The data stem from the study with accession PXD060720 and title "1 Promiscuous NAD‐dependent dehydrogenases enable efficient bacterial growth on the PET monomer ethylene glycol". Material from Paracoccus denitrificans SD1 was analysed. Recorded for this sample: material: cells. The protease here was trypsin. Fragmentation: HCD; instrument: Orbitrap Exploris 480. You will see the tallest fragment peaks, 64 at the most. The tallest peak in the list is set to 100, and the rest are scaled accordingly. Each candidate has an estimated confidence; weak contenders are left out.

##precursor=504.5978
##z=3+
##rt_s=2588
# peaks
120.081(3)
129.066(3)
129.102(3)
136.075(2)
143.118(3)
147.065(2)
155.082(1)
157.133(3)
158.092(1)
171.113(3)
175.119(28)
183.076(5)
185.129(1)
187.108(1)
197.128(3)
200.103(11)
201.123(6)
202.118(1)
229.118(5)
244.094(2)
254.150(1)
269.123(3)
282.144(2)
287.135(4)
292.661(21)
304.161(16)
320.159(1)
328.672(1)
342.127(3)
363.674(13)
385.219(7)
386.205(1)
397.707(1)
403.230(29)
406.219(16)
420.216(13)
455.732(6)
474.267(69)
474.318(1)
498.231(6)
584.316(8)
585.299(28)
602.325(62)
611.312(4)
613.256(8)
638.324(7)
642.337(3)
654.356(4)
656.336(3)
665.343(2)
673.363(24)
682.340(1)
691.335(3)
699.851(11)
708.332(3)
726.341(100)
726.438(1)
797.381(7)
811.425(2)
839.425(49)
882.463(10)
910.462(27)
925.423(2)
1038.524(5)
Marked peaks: {"143.118": "int(AV-CO)", "157.133": "int(LA-CO)", "158.092": "y_1-NH3", "171.113": "int(AV)", "175.119": "y_1", "185.129": "int(LA)", "200.103": "int(AQ)", "201.123": "a_2", "202.118": "y_3++", "229.118": "b_2", "287.135": "y_2-NH3", "292.661": "y_5-H2O++", "304.161": "y_2", "328.672": "y_6-NH3++", "342.127": "int(PED)", "363.674": "b_6++", "385.219": "b_3", "386.205": "y_3-NH3", "403.230": "y_3", "420.216": "b_7++", "455.732": "b_8++", "474.267": "y_4", "498.231": "int(DRPE)", "584.316": "y_5-H2O", "585.299": "y_5-NH3", "602.325": "y_5", "611.312": "b_5", "642.337": "y_11++", "656.336": "y_6-NH3", "673.363": "y_6", "691.335": "y_12-NH3++", "699.851": "y_12++", "708.332": "b_6-H2O", "726.341": "b_6", "811.425": "a_7", "839.425": "b_7", "882.463": "a_8", "910.462": "b_8", "1038.524": "b_9"}
Interpretation: IDRPEDLAQAVER [99%]
Modified residues: none
Elemental formula: C63H106N20O23
Calculated monoisotopic mass: 1510.7740 Da
Mass error: -1.6 ppm
Matched intensity: 87%
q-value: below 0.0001
Source protein: ATP-dependent carboxylate-amine ligase domain protein, ATP-grasp (Pden_3552, A1B7X8)
Residues: 155-167
Taxon: Paracoccus denitrificans
Order taken from the database: P4-E5